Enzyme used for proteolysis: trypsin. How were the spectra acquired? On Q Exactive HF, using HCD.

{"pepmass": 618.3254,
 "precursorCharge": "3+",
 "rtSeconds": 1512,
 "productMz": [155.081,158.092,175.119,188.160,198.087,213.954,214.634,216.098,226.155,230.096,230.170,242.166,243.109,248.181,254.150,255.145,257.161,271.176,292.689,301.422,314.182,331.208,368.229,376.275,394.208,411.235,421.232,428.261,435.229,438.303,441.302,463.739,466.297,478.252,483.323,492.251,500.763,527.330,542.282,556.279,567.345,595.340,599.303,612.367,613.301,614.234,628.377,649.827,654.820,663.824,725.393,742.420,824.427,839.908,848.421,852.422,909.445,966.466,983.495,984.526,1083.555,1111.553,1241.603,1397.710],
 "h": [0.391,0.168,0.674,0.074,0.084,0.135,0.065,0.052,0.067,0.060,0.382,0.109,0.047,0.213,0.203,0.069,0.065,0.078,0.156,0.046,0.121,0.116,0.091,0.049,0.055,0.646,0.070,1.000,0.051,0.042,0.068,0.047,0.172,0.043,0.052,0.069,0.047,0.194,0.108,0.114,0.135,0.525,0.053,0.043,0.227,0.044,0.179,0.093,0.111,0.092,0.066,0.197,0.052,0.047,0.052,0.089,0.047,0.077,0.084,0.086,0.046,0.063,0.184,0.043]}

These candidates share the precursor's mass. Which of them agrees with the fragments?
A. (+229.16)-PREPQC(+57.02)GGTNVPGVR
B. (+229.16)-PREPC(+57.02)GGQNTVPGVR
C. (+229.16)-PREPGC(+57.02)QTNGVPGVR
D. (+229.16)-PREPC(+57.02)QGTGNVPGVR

B

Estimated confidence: very high
Assignments:
- 155.081: int. PG
- 158.092: y1-NH3
- 175.119: y1
- 198.087: int. NT-H2O
- 214.634: y4^2+
- 216.098: int. NT
- 230.170: cleaved tag
- 242.166: b2^2+
- 243.109: int. QN
- 254.150: int. VPG
- 257.161: y2-NH3
- 314.182: y3-NH3
- 331.208: y3
- 411.235: y4-NH3
- 428.261: y4
- 435.229: b5^2+
- 463.739: b6^2+
- 466.297: b2-NH3
- 483.323: b2
- 492.251: b7^2+
- 527.330: y5
- 556.279: b8^2+
- 595.340: b3-NH3
- 612.367: b3
- 613.301: b9^2+
- 614.234: int. PC(+57.02)GGQN
- 628.377: y6
- 654.820: b10-H2O^2+
- 663.824: b10^2+
- 725.393: y7-NH3
- 742.420: y7
- 852.422: b5-NH3
- 909.445: b6-NH3
- 966.466: b7-NH3
- 983.495: b7
- 984.526: y10
- 1083.555: a8
- 1111.553: b8
- 1241.603: y12